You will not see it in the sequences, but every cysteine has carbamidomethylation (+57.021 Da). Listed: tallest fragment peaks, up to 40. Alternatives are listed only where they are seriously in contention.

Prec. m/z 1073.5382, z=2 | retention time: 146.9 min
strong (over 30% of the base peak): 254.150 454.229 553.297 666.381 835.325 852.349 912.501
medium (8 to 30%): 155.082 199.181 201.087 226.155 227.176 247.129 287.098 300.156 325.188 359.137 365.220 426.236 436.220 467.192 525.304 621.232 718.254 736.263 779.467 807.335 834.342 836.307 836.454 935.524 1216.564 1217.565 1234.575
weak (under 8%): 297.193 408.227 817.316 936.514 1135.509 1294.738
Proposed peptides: {"DGNFGFDVPVSVPGVAEVLLD": "90%"}
Modified residues: none | Formula: C98H148N22O32 | Calculated monoisotopic mass: 2145.0630 Da | Intensity explained: 64% | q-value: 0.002 | Protein: Phosphoenolpyruvate carboxykinase (ATP) (pckA, Q5LVJ2) | Location: 469-489 | Protein's organism: Ruegeria pomeroyi | Observed mass: 2145.062 Da | Cleavage: one end was not made by the enzyme | Order taken from the database: D1-N3, F4-V8, P9-S11, P13-L19, L20-D21
Fragment ions: 247.129 y2; 912.501 y9; 1294.738 y13; 287.098 b3; 852.349 b8; 1135.509 b11; 1234.575 b12; 621.232 b6-NH3; 736.263 b7-NH3; 834.342 b8-H2O; 835.325 b8-NH3; 1216.564 b12-H2O; 1217.565 b12-NH3; 254.150 internal VPG; 300.156 internal VAE; 325.188 internal PGVA; 454.229 internal PGVAE; 467.192 internal FGFD; 553.297 internal PGVAEV

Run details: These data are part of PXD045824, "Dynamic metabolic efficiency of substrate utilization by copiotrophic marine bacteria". Species listed for the study: Alteromonas macleodii and Ruegeria pomeroyi DSS-3. Two copiotrophic marine bacteria, Ruegeria pomeroyi DSS-3 and Alteromonas macleodii MIT1002, were grown in batch culture on glucose, acetate, or both at equal carbon equivalents. Growth, uptake, respiration and gene and protein expression were followed through the growth cycle to understand determinants of bacterial growth and carbon use efficiency. Proteomes of biological triplicates were measured by label-free LC-MS/MS. The sample: strain: DSS-3; material: cells; medium: acetate. The protease used was trypsin. Tandem mass spectra were obtained on Orbitrap Fusion.